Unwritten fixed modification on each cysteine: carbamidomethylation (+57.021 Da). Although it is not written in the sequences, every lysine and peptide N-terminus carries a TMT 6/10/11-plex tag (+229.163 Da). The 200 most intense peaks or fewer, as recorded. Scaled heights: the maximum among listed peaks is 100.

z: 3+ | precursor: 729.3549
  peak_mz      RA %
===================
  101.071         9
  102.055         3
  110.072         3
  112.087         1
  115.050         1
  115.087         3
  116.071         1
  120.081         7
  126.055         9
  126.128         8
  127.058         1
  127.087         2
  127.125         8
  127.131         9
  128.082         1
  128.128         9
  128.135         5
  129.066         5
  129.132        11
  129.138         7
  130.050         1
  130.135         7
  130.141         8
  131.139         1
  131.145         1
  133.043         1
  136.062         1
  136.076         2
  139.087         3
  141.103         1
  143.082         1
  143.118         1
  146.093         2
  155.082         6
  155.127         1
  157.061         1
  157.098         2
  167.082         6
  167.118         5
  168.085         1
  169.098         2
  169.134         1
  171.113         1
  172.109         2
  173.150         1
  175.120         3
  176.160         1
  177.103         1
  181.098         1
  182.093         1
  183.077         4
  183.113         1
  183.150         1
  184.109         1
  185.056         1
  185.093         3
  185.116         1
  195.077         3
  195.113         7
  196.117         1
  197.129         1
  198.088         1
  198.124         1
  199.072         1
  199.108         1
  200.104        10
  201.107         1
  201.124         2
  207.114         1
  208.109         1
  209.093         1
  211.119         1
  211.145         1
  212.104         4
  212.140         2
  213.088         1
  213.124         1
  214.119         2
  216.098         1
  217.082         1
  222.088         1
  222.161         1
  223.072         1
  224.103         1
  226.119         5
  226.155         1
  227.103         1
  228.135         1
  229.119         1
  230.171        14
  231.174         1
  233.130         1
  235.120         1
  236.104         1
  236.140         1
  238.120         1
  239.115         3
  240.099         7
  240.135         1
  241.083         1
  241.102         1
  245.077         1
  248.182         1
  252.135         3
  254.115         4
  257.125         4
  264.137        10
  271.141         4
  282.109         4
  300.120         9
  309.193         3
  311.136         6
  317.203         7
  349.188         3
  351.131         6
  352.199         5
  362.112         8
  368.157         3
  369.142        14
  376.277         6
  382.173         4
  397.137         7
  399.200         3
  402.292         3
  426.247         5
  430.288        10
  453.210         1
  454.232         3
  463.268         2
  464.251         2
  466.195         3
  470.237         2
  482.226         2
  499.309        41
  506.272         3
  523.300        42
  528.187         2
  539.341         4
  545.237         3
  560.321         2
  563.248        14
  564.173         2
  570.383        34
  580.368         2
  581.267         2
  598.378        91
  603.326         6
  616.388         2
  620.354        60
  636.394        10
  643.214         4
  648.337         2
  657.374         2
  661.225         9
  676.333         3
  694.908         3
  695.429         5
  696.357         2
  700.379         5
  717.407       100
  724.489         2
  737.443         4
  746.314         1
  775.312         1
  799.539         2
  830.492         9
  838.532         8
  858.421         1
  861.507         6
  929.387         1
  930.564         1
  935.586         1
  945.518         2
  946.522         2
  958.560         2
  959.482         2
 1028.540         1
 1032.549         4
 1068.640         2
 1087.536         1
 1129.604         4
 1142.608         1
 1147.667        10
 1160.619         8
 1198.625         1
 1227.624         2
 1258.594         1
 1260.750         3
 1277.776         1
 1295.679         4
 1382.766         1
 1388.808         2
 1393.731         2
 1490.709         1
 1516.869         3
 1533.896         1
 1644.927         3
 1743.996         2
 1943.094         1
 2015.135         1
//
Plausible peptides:
#1 SIS[Phospho]VPPS[Phospho]PSDIPPPGPPR, near certain
Modified residues: phosphorylation on S3 and phosphorylation on S7; Chemical formula: C89[13C]4H151N22[15N]O33P2; Precursor mass error: +0.2 ppm; Explained intensity: 60%; Taxon: Homo sapiens; Observed mass: 2185.043 Da
Labelled peaks: 175.120 is y1 | 185.116 is y3^2+ | 426.247 is y4 | 523.300 is y5 | 620.354 is y6 | 717.407 is y7 | 830.492 is y8 | 945.518 is y9 | 1032.549 is y10 | 1129.604 is y11 | 1490.709 is y14 | 317.203 is b1 | 430.288 is b2 | 696.357 is b4 | 352.199 is y3-NH3 | 506.272 is y5-NH3 | 603.326 is y6-NH3 | 700.379 is y7-NH3 | 1198.625 is y12-H3PO4 | 1295.679 is y13-H3PO4 | 648.337 is y13-H3PO4^2+ | 499.309 is b3-H3PO4 | 598.378 is b4-H3PO4 | 695.429 is b5-H3PO4 | 959.482 is b7-H3PO4 | 1258.594 is b10-H3PO4 | 402.292 is a2 | 127.087 is internal-PG-CO | 155.082 is internal-PG | 157.098 is internal-PS-CO | 167.082 is internal-PS-H2O | 167.118 is internal-PP-CO | 169.134 is internal-VP-CO | 183.150 is internal-IP-CO | 185.093 is internal-PS | 195.113 is internal-PP | 197.129 is internal-VP | 201.124 is internal-DI-CO | 211.145 is internal-IP | 229.119 is internal-DI | 252.135 is internal-PPG | 282.109 is internal-PSD-H2O | 300.120 is internal-PSD | 349.188 is internal-PPPG | 362.112 is internal-PPS[Phospho] | 564.173 is internal-PS[Phospho]PSD | 661.225 is internal-PPS[Phospho]PSD | 112.087 is Imm-R-NH3 | 230.171 is tag ion | 126.128 is reporter ion | 127.125 is reporter ion | 127.131 is reporter ion | 128.128 is reporter ion | 128.135 is reporter ion | 129.132 is reporter ion | 129.138 is reporter ion | 130.135 is reporter ion | 130.141 is reporter ion | 131.139 is reporter ion | 131.145 is reporter ion | 168.085 is internal-PS-H2O isotope | 196.117 is internal-PP isotope | 231.174 is tag ion isotope

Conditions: The sample was taken from Homo sapiens. Sample conditions: strain: iPSC line with NKX2-1 GFP and SFTPC tdTomato reporters; material: iPSC-derived alveolar epithelial type 2 cells; genotype: doxycycline-inducible KRAS G12D in AAVS1; extract: phosphopeptide enrichment; tmt mix: doxycycline vs vehicle. The sample was digested using trypsin. MS/MS acquired on Q Exactive HF-X. The software merged each recognised isotope cluster into one peak at charge 1.